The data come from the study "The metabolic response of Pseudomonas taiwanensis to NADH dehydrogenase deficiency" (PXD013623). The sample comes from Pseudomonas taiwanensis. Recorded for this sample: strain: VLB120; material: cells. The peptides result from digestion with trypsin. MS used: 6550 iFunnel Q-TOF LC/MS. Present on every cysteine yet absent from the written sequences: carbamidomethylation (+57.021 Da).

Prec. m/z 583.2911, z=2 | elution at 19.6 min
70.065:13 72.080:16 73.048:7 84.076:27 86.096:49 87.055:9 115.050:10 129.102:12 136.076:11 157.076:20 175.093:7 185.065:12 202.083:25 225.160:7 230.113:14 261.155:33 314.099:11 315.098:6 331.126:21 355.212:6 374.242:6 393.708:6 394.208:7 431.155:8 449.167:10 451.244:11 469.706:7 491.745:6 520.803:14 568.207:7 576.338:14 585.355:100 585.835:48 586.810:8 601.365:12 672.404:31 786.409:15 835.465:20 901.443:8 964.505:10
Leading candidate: SNEYANLIGGK (confidence 99%)
Modified residues: none
Theoretical neutral mass: 1164.5775 Da
Intensity explained: 38%
Species: Pseudomonas taiwanensis
Observed mass: 1164.568 Da
Annotation:
86.096 L/I immonium
261.155 y(3)
672.404 y(7)
202.083 b(2)
331.126 b(3)
835.465 y(8)
601.365 y(6)
129.102 y(1)-H2O
314.099 b(3)-NH3
136.076 Y immonium
964.505 y(9)
87.055 N immonium
374.242 y(4)